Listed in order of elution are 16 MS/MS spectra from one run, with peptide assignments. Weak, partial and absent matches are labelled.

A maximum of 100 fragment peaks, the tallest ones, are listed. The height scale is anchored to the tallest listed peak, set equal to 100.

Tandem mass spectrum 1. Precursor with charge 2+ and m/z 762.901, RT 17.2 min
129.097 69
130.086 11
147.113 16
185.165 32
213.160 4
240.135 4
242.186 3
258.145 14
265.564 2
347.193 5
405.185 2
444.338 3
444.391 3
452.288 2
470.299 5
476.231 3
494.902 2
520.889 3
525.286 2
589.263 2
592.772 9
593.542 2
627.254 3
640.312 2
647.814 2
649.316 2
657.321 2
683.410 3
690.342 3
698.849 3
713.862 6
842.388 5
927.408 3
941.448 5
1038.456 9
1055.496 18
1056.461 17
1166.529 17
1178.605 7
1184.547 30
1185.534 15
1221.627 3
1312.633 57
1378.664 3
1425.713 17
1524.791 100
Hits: {"VLKENVSKEEAEK with a sodium ion in place of a proton (+21.982 Da) (unlocalised)": "probable, 90%"}
Annotated peaks:
130.09	y1-NH3+
147.11	y1+
185.17	a2+
213.16	b2+
242.19	internal LK
258.15	y2-H2O+
347.19	y3+
452.29	b4-H2O+
470.30	b4+
476.23	y4+
525.29	b9++
592.77	y10++
627.25	y5+
647.81	y11-H2O++
683.41	b6+
842.39	y7+
941.45	y8+
1038.46	y9-NH3+
1055.50	y9+
1166.53	y10-H2O+
1178.61	b10+
1184.55	y10+
1312.63	y11+
1378.66	b12+
1425.71	y12+
1524.79	parent+

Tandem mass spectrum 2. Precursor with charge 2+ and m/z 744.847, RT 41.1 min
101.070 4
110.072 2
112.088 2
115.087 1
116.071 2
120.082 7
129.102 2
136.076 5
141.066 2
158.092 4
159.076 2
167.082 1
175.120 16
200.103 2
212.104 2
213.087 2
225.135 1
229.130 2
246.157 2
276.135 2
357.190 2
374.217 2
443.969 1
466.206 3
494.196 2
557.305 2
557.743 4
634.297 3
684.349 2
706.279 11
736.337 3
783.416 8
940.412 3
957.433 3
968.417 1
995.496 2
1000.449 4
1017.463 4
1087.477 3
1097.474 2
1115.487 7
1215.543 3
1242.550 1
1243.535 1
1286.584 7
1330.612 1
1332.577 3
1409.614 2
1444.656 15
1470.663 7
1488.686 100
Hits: {"GTAQNPDVYFQAR, carrying a sodium ion in place of a proton (+21.982 Da) at an undetermined site": "probable, 90%"}
Annotated peaks:
101.07	immonium Q
112.09	immonium R-NH3
120.08	immonium F
136.08	immonium Y
141.07	b2-H2O+
158.09	y1-NH3+
159.08	b2+
175.12	y1+
212.10	b3-H2O+
229.13	y2-NH3+
246.16	y2+
357.19	y3-NH3+
374.22	y3+
557.74	y9-NH3++
684.35	y5+
706.28	b7+
736.34	parent-NH3++
783.42	y6+
940.41	a9+
968.42	b9+
1000.45	y8-NH3+
1017.46	y8+
1097.47	b10-H2O+
1115.49	b10+
1215.54	a11+
1242.55	y10-NH3+
1243.54	b11+
1330.61	y11+
1488.69	parent+

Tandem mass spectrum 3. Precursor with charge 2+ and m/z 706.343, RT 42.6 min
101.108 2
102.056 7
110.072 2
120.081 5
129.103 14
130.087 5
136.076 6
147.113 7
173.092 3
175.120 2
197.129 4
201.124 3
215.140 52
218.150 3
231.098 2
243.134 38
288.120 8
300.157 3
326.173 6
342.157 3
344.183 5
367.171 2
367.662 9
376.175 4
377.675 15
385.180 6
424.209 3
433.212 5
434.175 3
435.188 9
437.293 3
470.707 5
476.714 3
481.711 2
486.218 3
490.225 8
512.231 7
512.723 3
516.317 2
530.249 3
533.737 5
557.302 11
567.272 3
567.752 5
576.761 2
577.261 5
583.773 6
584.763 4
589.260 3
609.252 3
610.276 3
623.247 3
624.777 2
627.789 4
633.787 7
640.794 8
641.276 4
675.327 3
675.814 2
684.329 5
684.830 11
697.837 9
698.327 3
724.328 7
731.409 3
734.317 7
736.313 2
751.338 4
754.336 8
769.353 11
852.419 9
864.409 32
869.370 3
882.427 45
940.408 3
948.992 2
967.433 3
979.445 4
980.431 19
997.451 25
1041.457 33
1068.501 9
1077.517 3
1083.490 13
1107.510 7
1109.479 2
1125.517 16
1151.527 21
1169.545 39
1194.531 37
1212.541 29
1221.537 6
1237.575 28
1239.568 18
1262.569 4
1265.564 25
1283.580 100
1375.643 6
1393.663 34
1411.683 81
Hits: unassigned

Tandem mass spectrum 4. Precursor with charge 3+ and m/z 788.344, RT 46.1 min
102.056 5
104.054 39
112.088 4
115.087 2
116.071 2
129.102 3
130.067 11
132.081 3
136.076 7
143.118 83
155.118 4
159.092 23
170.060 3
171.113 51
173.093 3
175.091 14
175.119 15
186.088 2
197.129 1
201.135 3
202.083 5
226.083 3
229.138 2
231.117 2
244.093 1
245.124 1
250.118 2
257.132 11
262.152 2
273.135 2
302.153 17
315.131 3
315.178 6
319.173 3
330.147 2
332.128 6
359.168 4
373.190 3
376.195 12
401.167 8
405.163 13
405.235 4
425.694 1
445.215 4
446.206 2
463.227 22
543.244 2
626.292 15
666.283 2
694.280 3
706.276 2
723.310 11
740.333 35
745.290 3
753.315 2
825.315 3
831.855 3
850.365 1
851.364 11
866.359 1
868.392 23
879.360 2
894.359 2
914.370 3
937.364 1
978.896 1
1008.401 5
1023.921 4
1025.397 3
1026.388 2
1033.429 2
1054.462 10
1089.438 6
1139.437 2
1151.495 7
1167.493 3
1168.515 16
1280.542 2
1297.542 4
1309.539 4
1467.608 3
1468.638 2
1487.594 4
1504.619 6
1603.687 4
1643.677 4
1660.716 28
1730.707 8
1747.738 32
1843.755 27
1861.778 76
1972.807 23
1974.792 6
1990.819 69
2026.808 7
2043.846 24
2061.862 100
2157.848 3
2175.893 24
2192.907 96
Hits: {"AVMAENSGVNAENWQNYSGGSR with a sodium ion in place of a proton (+21.982 Da) (unlocalised)": "probable, 90%"}
Annotated peaks:
102.06	immonium E
104.05	immonium M
112.09	immonium R-NH3
136.08	immonium Y
143.12	a2+
159.09	immonium W
171.11	b2+
175.12	y1+
186.09	internal NA
202.08	internal NS
226.08	internal EN-H2O
231.12	internal VM
244.09	internal EN
245.12	y2-NH3+
262.15	y2+
302.15	b3+
315.13	internal AEN
319.17	y3+
332.13	internal MAE
359.17	y4-NH3+
373.19	b4+
376.20	y4+
425.69	y8-H2O++
445.22	y5-H2O+
463.23	y5+
626.29	y6+
723.31	y7-NH3+
740.33	y7+
851.36	y8-NH3+
868.39	y8+
1054.46	y9+
1151.50	y10-NH3+
1168.52	y10+
1309.54	b13+
1487.59	y13-NH3+
1504.62	y13+
1603.69	y14+
1643.68	y15-NH3+
1660.72	y15+
1730.71	y16-NH3+
1747.74	y16+
1861.78	y17+
1972.81	y18-H2O+
1990.82	y18+
2043.85	y19-H2O+
2061.86	y19+
2175.89	y20-NH3+
2192.91	y20+

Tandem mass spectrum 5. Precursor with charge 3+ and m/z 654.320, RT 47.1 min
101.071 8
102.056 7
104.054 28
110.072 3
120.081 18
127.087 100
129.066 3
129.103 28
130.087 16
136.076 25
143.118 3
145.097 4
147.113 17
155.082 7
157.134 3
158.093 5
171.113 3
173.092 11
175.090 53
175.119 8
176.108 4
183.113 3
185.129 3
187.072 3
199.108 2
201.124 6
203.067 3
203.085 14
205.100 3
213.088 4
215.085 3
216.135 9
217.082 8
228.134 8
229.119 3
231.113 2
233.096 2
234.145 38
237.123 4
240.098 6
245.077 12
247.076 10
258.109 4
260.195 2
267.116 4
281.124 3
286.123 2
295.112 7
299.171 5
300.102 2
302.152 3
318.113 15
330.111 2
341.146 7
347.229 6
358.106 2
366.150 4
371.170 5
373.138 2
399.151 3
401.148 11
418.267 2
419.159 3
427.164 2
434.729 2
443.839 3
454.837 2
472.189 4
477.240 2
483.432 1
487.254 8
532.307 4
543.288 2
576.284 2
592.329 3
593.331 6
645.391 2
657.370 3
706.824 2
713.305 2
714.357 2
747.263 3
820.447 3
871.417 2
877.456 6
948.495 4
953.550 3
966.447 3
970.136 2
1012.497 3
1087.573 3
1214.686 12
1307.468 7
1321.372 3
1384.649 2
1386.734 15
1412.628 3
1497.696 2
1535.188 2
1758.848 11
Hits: {"AMDEQGN(+0.98)GNREILNAISK": "confident, 98%"}
Annotated peaks:
101.07	immonium Q
102.06	immonium E
104.05	immonium M
129.10	y1-H2O+
130.09	y1-NH3+
147.11	y1+
175.09	a2+
201.12	y4-NH3++
203.09	b2+
216.14	y2-H2O+
234.15	y2+
299.17	internal LNA
300.10	b3-H2O+
318.11	b3+
347.23	y3+
373.14	internal DEQ
418.27	y4+
532.31	y5+
645.39	y6+
747.26	b7+
871.42	y16-NH3++
1214.69	y11+
1386.73	y13+
1758.85	y16+

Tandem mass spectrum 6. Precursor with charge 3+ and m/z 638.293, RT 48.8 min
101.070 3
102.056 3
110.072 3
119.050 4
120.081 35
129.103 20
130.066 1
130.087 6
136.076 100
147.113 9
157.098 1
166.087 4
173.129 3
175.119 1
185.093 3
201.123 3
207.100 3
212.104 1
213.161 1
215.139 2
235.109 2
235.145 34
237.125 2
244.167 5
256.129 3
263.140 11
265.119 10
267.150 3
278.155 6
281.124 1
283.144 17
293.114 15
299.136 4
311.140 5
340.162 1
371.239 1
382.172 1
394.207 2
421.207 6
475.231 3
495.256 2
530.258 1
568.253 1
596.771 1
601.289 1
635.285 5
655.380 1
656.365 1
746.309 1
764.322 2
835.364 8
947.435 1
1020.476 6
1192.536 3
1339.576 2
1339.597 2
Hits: {"YVYFFGDGRAEGNGTMK at M+1": "likely, 70%"}
Annotated peaks:
102.06	immonium E
120.08	immonium F
129.10	y1-H2O+
130.09	y1-NH3+
136.08	immonium Y
147.11	y1+
235.15	a2+
263.14	b2+
278.16	y2+
283.14	internal YF-CO
311.14	internal YF
568.25	y11++
596.77	y12++
1020.48	y10+
1192.54	y12+
1339.60	y13+

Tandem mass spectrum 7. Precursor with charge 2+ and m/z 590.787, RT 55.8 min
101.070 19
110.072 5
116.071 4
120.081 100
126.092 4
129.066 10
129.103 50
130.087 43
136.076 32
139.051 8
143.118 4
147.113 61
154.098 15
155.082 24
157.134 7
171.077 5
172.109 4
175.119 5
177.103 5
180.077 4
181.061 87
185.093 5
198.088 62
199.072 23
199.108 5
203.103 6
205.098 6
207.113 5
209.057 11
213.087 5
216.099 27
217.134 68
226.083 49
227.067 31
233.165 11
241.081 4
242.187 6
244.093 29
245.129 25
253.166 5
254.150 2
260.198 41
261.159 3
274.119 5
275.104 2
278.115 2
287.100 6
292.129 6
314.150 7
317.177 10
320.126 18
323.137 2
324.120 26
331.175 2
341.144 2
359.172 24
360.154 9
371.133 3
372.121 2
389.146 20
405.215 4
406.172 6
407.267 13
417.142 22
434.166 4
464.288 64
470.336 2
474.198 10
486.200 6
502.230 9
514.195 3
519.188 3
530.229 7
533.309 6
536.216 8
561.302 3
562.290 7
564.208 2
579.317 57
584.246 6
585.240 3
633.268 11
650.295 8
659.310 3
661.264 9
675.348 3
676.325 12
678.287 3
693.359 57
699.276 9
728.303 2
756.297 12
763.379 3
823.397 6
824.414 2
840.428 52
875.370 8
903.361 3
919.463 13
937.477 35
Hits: {"QDPFNN(+0.98)GFLK": "confident, 99%"}
Annotated peaks:
101.07	a1+
120.08	immonium F
129.10	y1-H2O+
130.09	y1-NH3+
147.11	y1+
177.10	internal GF-CO
185.09	internal DP-CO
205.10	internal GF
213.09	internal DP
216.10	a2+
217.13	internal PF-CO
226.08	b2-H2O+
227.07	b2-NH3+
233.17	internal FL-CO
242.19	y2-H2O+
244.09	b2+
245.13	internal PF
260.20	y2+
261.16	internal FL
287.10	internal NN(+0.98)G
320.13	internal N(+0.98)GF
323.14	b3-H2O+
324.12	b3-NH3+
341.14	b3+
359.17	internal PFN
360.15	internal DPF
407.27	y3+
434.17	internal FNN(+0.98)G
464.29	y4+
474.20	internal DPFN
562.29	y5-NH3+
579.32	y5+
584.25	b5-H2O+
678.29	internal PFNN(+0.98)GF
693.36	y6+
699.28	b6-H2O+
756.30	b7-H2O+
823.40	y7-NH3+
840.43	y7+
903.36	b8-H2O+
937.48	y8+

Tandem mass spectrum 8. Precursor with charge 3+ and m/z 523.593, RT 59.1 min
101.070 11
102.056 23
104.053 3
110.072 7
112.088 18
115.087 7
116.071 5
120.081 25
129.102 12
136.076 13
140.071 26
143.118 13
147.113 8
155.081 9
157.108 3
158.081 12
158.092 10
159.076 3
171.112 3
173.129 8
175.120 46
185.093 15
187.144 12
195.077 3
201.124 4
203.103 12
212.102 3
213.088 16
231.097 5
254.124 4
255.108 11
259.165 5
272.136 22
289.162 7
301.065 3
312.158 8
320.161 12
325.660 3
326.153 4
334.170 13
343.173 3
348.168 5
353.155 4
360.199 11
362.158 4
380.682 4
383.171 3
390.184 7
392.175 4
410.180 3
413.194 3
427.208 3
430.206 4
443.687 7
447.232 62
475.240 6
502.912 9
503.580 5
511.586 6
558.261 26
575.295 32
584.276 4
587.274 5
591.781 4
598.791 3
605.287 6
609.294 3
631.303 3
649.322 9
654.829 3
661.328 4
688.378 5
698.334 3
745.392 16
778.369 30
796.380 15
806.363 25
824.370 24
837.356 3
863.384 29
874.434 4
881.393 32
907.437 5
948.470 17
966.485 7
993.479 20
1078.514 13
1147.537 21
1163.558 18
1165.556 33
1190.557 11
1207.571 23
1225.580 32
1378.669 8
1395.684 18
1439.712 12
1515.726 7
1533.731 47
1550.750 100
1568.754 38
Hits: {"ETISLLEGLQSANR, carrying a calcium ion in place of two protons (+37.947 Da) at an undetermined site": "probable, 90%"}
Annotated peaks:
101.07	immonium Q
102.06	a1+
112.09	immonium R-NH3
157.11	y1-H2O+
158.09	y1-NH3+
175.12	y1+
203.10	a2+
213.09	b2-H2O+
231.10	b2+
272.14	y2-NH3+
289.16	y2+
343.17	y3-NH3+
360.20	y3+
430.21	y4-NH3+
447.23	y4+
558.26	y5-NH3+
575.30	y5+
661.33	y12-NH3++
688.38	y6+
745.39	y7+
796.38	a7+
806.36	b7-H2O+
824.37	b7+
863.38	b8-H2O+
881.39	b8+
1207.57	y11-H2O+
1225.58	y11+
1439.71	y13+
1568.75	parent+

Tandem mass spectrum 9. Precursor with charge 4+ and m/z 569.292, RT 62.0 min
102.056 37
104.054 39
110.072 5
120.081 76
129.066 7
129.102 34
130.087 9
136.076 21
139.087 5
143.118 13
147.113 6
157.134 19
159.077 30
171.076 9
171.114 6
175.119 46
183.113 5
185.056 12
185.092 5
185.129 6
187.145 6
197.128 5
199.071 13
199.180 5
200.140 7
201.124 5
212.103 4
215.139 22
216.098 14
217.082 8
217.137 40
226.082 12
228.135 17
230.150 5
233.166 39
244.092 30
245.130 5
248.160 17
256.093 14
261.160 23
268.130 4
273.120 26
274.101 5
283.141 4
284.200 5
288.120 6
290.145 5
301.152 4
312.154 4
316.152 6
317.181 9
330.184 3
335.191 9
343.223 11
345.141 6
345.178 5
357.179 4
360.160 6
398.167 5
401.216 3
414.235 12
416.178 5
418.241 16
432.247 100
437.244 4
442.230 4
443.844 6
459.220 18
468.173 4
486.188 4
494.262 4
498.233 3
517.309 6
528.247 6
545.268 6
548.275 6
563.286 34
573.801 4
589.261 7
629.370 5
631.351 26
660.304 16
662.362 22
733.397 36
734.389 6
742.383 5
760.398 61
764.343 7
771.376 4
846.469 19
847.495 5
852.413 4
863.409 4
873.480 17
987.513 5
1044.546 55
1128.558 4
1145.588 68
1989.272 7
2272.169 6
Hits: {"MLDSAAALN(+0.98)QITGNIENVKDR": "likely, 75%", "MLDSAAALNQ(+0.98)ITGNIENVKDR": "unlikely, 10%"}
Annotated peaks for the leading candidate:
102.06	immonium E
104.05	immonium M
175.12	y1+
217.14	a2+
245.13	b2+
256.09	internal DSA-H2O
273.12	y2-NH3+
274.10	internal DSA
290.15	y2+
301.15	internal SAAA
316.15	internal LDS
345.14	internal DSAA
357.18	internal LN(+0.98)Q
360.16	b3+
401.22	y3-NH3+
418.24	y3+
437.24	y7++
494.26	y8++
517.31	y4+
589.26	b6+
631.35	y5+
660.30	b7+
742.38	y6-H2O+
760.40	y6+
873.48	y7+
987.51	y8+
1044.55	y9+
1128.56	y10-NH3+
1145.59	y10+

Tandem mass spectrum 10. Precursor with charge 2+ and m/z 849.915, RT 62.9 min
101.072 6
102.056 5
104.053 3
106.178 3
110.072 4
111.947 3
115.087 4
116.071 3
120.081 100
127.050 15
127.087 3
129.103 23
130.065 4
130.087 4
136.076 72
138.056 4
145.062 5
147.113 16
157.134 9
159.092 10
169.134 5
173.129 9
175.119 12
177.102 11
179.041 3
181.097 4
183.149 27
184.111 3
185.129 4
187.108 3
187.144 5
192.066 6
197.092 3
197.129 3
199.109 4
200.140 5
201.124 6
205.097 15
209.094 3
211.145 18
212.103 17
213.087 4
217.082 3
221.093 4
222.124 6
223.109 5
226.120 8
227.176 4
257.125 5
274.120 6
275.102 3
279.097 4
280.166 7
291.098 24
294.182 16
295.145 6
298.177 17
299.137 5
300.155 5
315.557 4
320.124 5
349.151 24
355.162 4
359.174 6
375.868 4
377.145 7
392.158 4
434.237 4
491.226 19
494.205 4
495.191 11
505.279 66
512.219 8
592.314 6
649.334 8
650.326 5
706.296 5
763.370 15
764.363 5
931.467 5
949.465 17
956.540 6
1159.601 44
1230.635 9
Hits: {"N(+0.98)GFGYPISVNGSPNFK": "probable, 90%"}
Annotated peaks:
120.08	immonium F
129.10	y1-H2O+
130.09	y1-NH3+
136.08	immonium Y
145.06	a2+
147.11	y1+
173.13	internal IS-CO
177.10	internal GF-CO
183.15	internal PI-CO
187.11	internal SV
201.12	internal IS
205.10	internal GF
211.15	internal PI
212.10	internal PN
221.09	internal GY
280.17	internal PIS-H2O
294.18	y2+
298.18	internal PIS
299.14	internal SPN
320.12	b3+
349.15	a4+
359.17	internal PNF
377.15	b4+
505.28	y4+
592.31	y5+
649.33	y6+
763.37	y7+
931.47	y9-H2O+
949.47	y9+
1159.60	y11+

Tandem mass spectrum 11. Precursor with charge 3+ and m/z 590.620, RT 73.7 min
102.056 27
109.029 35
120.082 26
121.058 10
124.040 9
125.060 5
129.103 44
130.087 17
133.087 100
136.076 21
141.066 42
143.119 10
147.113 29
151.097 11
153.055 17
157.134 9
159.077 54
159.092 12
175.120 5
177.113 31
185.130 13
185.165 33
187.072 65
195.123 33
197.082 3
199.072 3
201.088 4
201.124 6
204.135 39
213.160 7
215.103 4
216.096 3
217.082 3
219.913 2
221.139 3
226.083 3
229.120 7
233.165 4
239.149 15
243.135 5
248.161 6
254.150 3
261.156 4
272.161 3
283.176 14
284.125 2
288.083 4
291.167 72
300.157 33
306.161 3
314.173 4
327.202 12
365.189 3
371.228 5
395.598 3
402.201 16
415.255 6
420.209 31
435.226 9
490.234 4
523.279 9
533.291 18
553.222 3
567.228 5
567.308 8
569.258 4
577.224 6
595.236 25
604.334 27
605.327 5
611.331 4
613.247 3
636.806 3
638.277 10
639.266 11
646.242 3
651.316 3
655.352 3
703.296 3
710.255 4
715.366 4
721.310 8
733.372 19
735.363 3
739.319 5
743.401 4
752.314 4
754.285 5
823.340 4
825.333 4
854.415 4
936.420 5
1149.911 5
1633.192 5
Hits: {"GELVDTDALVEALESGK + an aluminium ion in place of three protons (+23.958 Da) (site open)": "probable, 90%"}
Annotated peaks:
102.06	immonium E
129.10	y1-H2O+
130.09	y1-NH3+
147.11	y1+
159.08	a2+
187.07	b2+
204.14	y2+
272.16	a3+
291.17	y3+
300.16	b3+
314.17	internal EAL
402.20	y4-H2O+
420.21	y4+
533.29	y5+
604.33	y6+
639.27	b6+
715.37	y7-H2O+
733.37	y7+
754.29	b7+
825.33	b8+

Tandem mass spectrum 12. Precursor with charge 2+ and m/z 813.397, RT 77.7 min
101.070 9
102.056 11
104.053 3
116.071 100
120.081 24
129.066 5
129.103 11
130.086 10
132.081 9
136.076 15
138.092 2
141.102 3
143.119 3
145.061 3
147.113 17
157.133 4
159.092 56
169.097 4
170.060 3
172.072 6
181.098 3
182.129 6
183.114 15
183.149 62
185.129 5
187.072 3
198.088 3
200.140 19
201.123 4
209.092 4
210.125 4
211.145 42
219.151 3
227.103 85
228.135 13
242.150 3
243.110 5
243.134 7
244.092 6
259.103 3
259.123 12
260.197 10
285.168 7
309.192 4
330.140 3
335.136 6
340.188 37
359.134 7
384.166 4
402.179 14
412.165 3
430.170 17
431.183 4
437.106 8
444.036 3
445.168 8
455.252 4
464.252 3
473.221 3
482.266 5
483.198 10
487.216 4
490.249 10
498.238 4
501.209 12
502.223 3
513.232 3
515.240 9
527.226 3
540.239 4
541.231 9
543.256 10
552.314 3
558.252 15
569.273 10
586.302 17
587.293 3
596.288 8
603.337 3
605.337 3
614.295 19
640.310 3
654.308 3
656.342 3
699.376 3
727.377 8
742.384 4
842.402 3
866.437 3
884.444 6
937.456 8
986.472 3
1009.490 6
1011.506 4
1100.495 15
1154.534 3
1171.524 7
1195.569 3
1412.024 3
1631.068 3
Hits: {"AN(+0.98)GWAILDSGNAPIEP": "probable, 95%"}
Annotated peaks:
102.06	immonium E
116.07	y1+
159.09	immonium W
187.07	b2+
227.10	y2-H2O+
243.11	internal GNA
244.09	b3+
259.10	internal SGN
330.14	internal SGNA
340.19	y3-H2O+
359.13	internal N(+0.98)GW
402.18	a4+
412.17	b4-H2O+
430.17	b4+
455.25	y4+
483.20	b5-H2O+
501.21	b5+
586.30	a6+
596.29	b6-H2O+
614.30	b6+
727.38	b7+
842.40	b8+
986.47	b10+
1100.50	b11+
1154.53	b12-NH3+
1171.52	b12+

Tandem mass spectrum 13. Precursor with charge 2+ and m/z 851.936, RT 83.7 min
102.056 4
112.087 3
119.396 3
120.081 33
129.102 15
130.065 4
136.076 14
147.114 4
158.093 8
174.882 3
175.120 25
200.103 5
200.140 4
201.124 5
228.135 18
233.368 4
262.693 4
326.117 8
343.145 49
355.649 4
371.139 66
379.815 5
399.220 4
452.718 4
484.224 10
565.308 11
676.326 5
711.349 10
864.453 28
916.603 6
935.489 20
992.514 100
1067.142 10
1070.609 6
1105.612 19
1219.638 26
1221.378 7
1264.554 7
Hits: {"C(+57.02)N(-17.03)IINLGAGLETAAFR": "likely, 75%"}
Annotated peaks:
102.06	immonium E
112.09	immonium R-NH3
120.08	immonium F
158.09	y1-NH3+
175.12	y1+
200.14	internal IN-CO
228.14	internal IN
343.15	a3+
371.14	b3+
484.22	b4+
565.31	y5+
711.35	b6+
864.45	y8+
935.49	y9+
992.51	y10+
1105.61	y11+
1219.64	y12+

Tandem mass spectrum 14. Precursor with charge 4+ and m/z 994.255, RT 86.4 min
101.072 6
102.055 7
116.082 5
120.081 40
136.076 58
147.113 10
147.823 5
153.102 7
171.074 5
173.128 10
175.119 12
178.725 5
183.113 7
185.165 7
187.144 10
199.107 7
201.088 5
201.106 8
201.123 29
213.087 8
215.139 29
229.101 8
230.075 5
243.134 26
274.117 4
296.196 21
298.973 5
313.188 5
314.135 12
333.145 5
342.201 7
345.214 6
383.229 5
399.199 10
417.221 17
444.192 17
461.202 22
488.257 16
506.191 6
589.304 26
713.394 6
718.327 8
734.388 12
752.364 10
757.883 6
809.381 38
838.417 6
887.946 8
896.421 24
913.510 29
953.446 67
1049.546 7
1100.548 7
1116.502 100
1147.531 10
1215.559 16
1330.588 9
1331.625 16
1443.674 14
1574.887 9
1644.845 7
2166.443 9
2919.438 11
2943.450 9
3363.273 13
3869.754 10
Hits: {"VTLSGAVERPGTYELAETETLAQLIDVYGSGYTAGANR at M+1": "probable, 90%"}
Annotated peaks:
101.07	immonium Q
102.06	immonium E
136.08	immonium Y
173.13	a2+
175.12	y1+
183.11	b2-H2O+
187.14	internal TL-CO
201.09	internal AE
201.12	b2+
215.14	internal TL
243.13	internal EL
296.20	b3-H2O+
313.19	internal LAQ
342.20	internal LID
383.23	b4-H2O+
417.22	y4+
488.26	y5+
589.30	y6+
752.36	y7+
809.38	y8+
896.42	y9+
913.51	b9+
953.45	y10+
1100.55	y21++
1116.50	y11+
1215.56	y12+
1330.59	y13+
1443.67	y14+
1644.85	b16+

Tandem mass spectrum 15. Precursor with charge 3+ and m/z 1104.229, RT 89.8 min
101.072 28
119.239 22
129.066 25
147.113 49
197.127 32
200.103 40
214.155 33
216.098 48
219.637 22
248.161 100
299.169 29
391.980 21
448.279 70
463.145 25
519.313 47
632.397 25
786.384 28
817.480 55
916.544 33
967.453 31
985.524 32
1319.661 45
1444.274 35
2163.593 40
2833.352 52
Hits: {"QLNTSIEAQASSVAQSSSSIEQM(+15.99)VANIASITK at M+1": "probable, 85%"}
Annotated peaks:
101.07	a1+
147.11	y1+
200.10	internal AQ
214.16	a2+
216.10	internal NT
248.16	y2+
448.28	y4+
519.31	y5+
632.40	y6+
817.48	y8+
916.54	y9+

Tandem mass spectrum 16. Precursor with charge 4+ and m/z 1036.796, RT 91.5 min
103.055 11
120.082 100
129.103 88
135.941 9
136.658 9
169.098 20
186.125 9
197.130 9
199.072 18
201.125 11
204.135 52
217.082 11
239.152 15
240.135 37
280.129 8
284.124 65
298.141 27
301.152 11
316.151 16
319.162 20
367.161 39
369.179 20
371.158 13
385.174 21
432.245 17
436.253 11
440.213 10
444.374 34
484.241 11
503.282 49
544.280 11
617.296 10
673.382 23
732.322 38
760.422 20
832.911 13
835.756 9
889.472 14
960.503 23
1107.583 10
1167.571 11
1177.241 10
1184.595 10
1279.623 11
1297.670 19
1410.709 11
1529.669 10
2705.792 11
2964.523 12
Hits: {"QKPVPSGEFVDIPADTVIASIGEKIDTDLFAESGIALDGK at M+1": "probable, 90%"}
Annotated peaks:
120.08	immonium F
129.10	y1-H2O+
169.10	b3-NH3++
186.13	y2-H2O+
197.13	internal PV
199.07	internal DT-H2O
201.13	internal TV
204.14	y2+
217.08	internal DT
239.15	b2-H2O+
240.14	b2-NH3+
284.12	internal PAD
298.14	internal DTV-H2O
301.15	y3-H2O+
316.15	internal DTV
319.16	y3+
371.16	internal PSGE
385.17	internal PADT
432.25	y4+
436.25	b4-NH3+
484.24	internal PADTV
503.28	y5+
617.30	internal PSGEFV
673.38	y7+
760.42	y8+
832.91	y16++
889.47	y9+
960.50	y10+
1107.58	y11+
1167.57	b11-NH3+
1184.60	b11+
1297.67	b12+

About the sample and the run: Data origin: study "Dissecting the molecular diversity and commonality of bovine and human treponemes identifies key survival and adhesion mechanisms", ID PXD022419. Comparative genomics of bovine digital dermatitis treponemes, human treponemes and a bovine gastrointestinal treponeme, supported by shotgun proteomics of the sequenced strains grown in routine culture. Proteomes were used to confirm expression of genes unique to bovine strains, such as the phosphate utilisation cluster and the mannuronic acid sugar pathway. Conditions of this sample: material: cell pellet. Digestion protease: trypsin. The instrument used was Q Exactive.